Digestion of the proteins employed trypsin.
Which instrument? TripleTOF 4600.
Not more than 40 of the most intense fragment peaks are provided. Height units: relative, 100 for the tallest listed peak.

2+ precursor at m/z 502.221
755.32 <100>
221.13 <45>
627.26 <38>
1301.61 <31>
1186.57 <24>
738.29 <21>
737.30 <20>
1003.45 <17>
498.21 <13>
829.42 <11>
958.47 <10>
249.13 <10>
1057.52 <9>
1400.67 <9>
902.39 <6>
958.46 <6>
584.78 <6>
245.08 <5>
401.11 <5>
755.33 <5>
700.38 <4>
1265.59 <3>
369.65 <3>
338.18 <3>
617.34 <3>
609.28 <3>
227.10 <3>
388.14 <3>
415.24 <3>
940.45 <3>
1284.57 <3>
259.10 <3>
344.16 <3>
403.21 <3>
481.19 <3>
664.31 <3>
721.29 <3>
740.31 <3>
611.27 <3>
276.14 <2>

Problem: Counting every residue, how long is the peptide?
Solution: 7 residues in total.

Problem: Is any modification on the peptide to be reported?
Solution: Yes, the peptide is modified: carbamidomethylation on C5.

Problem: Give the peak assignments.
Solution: 338.18: y2, 498.21: y3, 627.26: y4, 755.32: y5, 902.39: y6, 249.13: b2, 481.19: y3-NH3, 737.30: y5-H2O, 738.29: y5-NH3, 369.65: y5-NH3^2, 221.13: a2

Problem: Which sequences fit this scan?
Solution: TFQEC(cam)YR (confident)

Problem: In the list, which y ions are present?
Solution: y2, y3, y4, y5 and y6.

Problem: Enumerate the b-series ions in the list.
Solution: b2.

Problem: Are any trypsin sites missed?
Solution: No missed sites.

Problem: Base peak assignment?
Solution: At m/z 755.32 the ion is y5, which denotes the last 5 residues (QECYR), charge 1+.